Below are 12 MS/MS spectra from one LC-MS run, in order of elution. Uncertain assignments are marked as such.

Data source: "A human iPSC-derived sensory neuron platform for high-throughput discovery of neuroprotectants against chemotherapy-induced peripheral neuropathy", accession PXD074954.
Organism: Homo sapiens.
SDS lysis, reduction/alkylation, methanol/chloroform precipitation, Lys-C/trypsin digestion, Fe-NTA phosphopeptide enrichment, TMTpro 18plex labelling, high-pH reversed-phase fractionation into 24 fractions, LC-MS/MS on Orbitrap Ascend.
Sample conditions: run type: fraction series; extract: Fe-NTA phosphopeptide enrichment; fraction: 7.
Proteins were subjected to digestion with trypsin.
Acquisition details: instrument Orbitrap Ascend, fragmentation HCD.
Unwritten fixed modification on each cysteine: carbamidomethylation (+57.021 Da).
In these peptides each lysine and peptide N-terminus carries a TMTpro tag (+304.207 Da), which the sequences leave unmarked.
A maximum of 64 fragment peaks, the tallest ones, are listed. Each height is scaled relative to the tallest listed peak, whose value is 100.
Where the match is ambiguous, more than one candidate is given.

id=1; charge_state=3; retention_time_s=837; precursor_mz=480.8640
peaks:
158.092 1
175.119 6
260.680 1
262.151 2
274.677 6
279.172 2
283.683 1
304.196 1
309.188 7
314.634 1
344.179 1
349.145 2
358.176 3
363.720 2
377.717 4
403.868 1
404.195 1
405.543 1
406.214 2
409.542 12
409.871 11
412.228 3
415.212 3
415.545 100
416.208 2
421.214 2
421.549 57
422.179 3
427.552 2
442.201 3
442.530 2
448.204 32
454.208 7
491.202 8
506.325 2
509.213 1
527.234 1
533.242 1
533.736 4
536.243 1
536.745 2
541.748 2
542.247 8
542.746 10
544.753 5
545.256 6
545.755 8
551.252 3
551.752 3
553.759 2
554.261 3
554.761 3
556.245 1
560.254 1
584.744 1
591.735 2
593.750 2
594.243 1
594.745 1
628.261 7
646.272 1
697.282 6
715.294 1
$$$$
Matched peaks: 175.119 is y1; 262.151 is y2; 422.179 is y3; 358.176 is b3++; 158.092 is y1-NH3; 491.202 is y4-H3PO4; 628.261 is y5-H3PO4; 314.634 is y5-H3PO4++; 715.294 is y6-H3PO4; 309.188 is b3-H3PO4++; 377.717 is b4-H3PO4++; 584.744 is b7-H3PO4++; 448.204 is p-H3PO4+++
Top hit: S(+79.97)RSHS(+79.97)CSR [weak]; or SRS(+79.97)HS(+79.97)CSR [weak]

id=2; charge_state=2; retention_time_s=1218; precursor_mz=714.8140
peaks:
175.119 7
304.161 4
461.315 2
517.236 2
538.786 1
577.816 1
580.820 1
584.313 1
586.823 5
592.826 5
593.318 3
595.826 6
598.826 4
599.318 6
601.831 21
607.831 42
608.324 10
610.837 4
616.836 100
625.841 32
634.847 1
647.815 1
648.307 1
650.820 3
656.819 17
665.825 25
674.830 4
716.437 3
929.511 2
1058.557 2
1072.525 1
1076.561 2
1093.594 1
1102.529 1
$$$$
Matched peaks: 175.119 is y1; 304.161 is y2; 461.315 is b1; 517.236 is y5-H3PO4; 716.437 is b4-H3PO4; 665.825 is p-H3PO4++
Top hit: RVSS(+79.97)GSS(+79.97)ER [very weak]; or RVS(+79.97)SGSS(+79.97)ER [very weak]; or RVSS(+79.97)GS(+79.97)SER [very weak]; or RVS(+79.97)SGS(+79.97)SER [very weak]

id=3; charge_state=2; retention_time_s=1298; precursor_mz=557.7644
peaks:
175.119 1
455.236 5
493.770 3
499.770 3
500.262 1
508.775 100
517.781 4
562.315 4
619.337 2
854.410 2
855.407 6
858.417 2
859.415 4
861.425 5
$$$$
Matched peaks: 175.119 is y1; 562.315 is b3; 619.337 is b4; 455.236 is y5-H3PO4; 508.775 is p-H3PO4++
Top hit: AGEGPGS(+79.97)R [strong]
Share of listed intensity explained: 79%

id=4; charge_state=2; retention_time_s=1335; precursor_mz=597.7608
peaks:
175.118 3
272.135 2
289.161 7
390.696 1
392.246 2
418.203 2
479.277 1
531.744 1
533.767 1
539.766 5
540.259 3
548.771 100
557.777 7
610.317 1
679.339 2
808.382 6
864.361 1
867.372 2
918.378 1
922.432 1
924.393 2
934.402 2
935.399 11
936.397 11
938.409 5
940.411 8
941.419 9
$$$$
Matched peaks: 175.118 is y1; 289.161 is y2; 418.203 is y3; 392.246 is b1; 479.277 is b2; 610.317 is b3; 272.135 is y2-NH3; 679.339 is b4-H3PO4; 808.382 is b5-H3PO4; 922.432 is b6-H3PO4; 548.771 is p-H3PO4++
Top hit: SSMS(+79.97)ENR [very strong]
Share of listed intensity explained: 65%

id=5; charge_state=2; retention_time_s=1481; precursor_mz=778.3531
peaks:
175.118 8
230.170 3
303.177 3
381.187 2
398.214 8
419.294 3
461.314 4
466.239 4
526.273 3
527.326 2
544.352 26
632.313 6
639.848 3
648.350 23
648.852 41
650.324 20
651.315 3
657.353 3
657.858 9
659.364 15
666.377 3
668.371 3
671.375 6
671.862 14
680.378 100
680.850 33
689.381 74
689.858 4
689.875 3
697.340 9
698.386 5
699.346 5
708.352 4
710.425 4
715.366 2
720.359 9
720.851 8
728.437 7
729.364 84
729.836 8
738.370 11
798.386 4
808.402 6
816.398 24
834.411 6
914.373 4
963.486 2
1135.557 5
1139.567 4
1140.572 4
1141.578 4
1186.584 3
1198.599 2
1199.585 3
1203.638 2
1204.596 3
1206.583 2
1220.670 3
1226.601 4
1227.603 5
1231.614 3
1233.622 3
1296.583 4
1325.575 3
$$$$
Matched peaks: 175.118 is y1; 303.177 is y2; 466.239 is y3; 650.324 is y5; 914.373 is y7; 461.314 is b1; 632.313 is y5-H2O; 816.398 is y7-H3PO4; 544.352 is b2-H3PO4; 808.402 is b4-H3PO4; 729.364 is p-H3PO4++
Top hit: RT(+79.97)PS(+79.97)PSYQR [strong]; or RT(+79.97)PSPS(+79.97)YQR [very weak]
Share of listed intensity explained: 28%

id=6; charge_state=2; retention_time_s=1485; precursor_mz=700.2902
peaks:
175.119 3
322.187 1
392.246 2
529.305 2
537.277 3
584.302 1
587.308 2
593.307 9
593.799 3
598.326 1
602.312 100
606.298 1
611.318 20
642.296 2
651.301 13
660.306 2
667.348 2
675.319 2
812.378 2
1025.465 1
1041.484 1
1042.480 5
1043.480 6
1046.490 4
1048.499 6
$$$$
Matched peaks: 175.119 is y1; 322.187 is y2; 537.277 is y4; 392.246 is b1; 529.305 is b2; 606.298 is y5-H3PO4; 598.326 is b3-H3PO4; 651.301 is p-H3PO4++
Top hit: SHS(+79.97)S(+79.97)SQFR [strong]
Share of listed intensity explained: 14%

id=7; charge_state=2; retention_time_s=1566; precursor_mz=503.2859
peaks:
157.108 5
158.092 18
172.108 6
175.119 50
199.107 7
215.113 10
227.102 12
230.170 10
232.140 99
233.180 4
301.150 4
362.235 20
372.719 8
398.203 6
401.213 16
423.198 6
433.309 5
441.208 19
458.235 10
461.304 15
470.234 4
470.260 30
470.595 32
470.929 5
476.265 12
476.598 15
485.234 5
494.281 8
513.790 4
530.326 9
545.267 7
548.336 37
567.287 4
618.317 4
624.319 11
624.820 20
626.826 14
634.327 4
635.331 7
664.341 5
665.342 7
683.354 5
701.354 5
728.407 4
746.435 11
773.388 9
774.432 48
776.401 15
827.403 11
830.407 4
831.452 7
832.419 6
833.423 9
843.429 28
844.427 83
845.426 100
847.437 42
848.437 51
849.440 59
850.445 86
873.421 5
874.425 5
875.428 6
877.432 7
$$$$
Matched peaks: 175.119 is y1; 232.140 is y2; 458.235 is y4; 545.267 is y5; 362.235 is b1; 461.304 is b2; 548.336 is b3; 774.432 is b5; 831.452 is b6; 157.108 is y1-H2O; 158.092 is y1-NH3; 215.113 is y2-NH3; 441.208 is y4-NH3; 530.326 is b3-H2O; 433.309 is a2; 746.435 is a5; 494.281 is p-H2O++
Top hit: GVSPEGR [very strong]
Share of listed intensity explained: 32%

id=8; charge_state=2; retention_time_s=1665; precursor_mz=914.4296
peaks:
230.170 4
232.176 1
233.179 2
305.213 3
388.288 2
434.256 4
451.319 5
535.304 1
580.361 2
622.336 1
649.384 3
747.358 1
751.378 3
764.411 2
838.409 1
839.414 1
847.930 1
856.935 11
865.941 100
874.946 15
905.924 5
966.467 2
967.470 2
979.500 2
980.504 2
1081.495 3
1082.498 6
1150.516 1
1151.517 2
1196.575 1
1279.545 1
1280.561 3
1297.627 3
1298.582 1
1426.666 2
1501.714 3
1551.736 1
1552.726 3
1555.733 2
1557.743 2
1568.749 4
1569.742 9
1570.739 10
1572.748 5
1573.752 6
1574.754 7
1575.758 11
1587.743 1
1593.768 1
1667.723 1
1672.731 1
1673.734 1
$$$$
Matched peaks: 451.319 is y1; 580.361 is y2; 747.358 is y3; 434.256 is b1; 535.304 is b2; 622.336 is b3; 751.378 is b4; 838.409 is b5; 966.467 is b6; 1081.495 is b7; 649.384 is y3-H3PO4; 764.411 is y4-H3PO4; 979.500 is y6-H3PO4; 1150.516 is b8-H3PO4; 305.213 is tag ion; 967.470 is b6 isotope
Top hit: ETSESQDS(+79.97)EK [strong]
Share of listed intensity explained: 14%

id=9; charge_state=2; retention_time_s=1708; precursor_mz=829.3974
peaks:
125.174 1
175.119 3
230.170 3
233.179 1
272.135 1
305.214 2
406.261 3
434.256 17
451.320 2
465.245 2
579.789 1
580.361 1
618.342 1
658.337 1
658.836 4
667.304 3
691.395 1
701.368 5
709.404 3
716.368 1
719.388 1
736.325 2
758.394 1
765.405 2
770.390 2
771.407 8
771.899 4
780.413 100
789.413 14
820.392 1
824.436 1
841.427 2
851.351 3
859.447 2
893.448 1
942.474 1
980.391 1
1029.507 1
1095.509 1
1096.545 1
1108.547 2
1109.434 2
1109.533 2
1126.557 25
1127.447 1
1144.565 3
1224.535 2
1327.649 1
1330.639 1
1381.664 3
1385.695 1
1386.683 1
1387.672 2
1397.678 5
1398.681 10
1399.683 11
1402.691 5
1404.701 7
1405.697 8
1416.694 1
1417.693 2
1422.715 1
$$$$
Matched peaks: 175.119 is y1; 701.368 is y7; 1224.535 is y12; 434.256 is b1; 618.342 is b3; 719.388 is b4; 272.135 is y2-NH3; 770.390 is y8-H3PO4; 841.427 is y9-H3PO4; 942.474 is y10-H3PO4; 1029.507 is y11-H3PO4; 1126.557 is y12-H3PO4; 859.447 is b6-H3PO4; 1385.695 is b12-H3PO4; 406.261 is a1; 691.395 is a4; 780.413 is p-H3PO4++; 820.392 is p-H2O++; 305.214 is tag ion
Top hit: EPSTAS(+79.97)GGGQLNR [very strong]
Share of listed intensity explained: 56%

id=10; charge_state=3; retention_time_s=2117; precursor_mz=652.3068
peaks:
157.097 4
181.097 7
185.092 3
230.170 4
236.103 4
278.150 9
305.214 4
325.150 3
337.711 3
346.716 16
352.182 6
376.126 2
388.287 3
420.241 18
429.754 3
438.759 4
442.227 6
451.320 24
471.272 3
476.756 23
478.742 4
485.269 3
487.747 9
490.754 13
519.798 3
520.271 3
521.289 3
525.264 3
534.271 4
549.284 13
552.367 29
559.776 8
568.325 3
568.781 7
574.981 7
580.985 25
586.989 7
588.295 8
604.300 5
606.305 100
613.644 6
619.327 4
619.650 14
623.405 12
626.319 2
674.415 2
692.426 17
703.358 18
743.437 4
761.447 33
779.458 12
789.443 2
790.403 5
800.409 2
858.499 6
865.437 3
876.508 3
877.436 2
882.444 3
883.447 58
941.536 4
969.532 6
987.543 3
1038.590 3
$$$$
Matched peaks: 451.320 is y1; 552.367 is y2; 623.405 is y3; 790.403 is y4; 877.436 is y5; 487.747 is y6++; 420.241 is b1; 549.284 is b2; 606.305 is b3; 703.358 is b4; 800.409 is b5; 692.426 is y4-H3PO4; 346.716 is y4-H3PO4++; 779.458 is y5-H3PO4; 876.508 is y6-H3PO4; 438.759 is y6-H3PO4++; 478.742 is y6-H2O++; 626.319 is y9-H3PO4++; 588.295 is b3-H2O; 883.447 is b6-H3PO4; 521.289 is a2; 619.650 is p-H3PO4+++; 157.097 is int. PS-CO; 185.092 is int. PS; 376.126 is int. PPT(+79.97); 305.214 is tag ion
Top hit: DEGPPT(+79.97)PSS(+79.97)ATK [very strong]
Share of listed intensity explained: 61%

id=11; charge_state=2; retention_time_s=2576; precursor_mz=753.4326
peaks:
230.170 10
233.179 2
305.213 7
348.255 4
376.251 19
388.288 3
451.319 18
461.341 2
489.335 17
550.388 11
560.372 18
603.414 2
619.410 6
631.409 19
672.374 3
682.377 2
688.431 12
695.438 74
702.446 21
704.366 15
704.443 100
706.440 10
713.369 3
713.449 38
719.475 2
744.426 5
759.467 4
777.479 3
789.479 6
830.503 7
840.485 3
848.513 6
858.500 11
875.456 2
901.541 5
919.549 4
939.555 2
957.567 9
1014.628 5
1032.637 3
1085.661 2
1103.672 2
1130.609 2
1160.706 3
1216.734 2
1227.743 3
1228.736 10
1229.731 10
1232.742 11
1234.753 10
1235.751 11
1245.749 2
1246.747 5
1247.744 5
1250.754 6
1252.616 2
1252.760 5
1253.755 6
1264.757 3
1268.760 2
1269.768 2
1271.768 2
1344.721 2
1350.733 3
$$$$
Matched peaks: 451.319 is y1; 550.388 is y2; 875.456 is y5; 1130.609 is y8; 376.251 is b1; 489.335 is b2; 560.372 is b3; 631.409 is b4; 702.446 is b5; 789.479 is b6; 619.410 is y3-H3PO4; 706.440 is y4-H3PO4; 777.479 is y5-H3PO4; 848.513 is y6-H3PO4; 919.549 is y7-H3PO4; 1032.637 is y8-H3PO4; 858.500 is b7-H3PO4; 957.567 is b8-H3PO4; 348.255 is a1; 461.341 is a2; 603.414 is a4; 704.443 is p-H3PO4++; 744.426 is p-H2O++; 305.213 is tag ion
Top hit: ALAAASS(+79.97)VK [very strong]
Share of listed intensity explained: 51%

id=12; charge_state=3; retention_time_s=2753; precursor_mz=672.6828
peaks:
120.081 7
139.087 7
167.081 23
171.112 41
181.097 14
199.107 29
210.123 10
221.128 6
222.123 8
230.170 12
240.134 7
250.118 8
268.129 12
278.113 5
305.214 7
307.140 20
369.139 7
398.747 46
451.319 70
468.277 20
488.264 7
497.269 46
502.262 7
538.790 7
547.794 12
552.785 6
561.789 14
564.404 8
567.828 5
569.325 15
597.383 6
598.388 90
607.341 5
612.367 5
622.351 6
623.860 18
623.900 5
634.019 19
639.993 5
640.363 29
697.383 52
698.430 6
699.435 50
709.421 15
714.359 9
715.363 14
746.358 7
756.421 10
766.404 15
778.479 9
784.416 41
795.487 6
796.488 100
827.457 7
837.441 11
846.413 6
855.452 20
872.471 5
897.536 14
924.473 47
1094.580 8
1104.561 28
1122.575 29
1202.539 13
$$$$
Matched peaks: 451.319 is y1; 598.388 is y2; 699.435 is y3; 796.488 is y4; 398.747 is y4++; 897.536 is y5; 468.277 is b1; 569.325 is b2; 640.363 is b3; 697.383 is b4; 784.416 is b5; 855.452 is b6; 778.479 is y4-H2O; 567.828 is y8-H3PO4++; 622.351 is b3-H2O; 766.404 is b5-H2O; 837.441 is b6-H2O; 924.473 is b7-H3PO4; 1122.575 is b9-H3PO4; 1202.539 is b9-H2O; 612.367 is a3; 756.421 is a5; 827.457 is a6; 171.112 is int. PT-CO; 181.097 is int. PT-H2O; 199.107 is int. PT; 120.081 is F immonium; 305.214 is tag ion
Top hit: YTAGSAS(+79.97)PTPTFK [very strong]
Share of listed intensity explained: 67%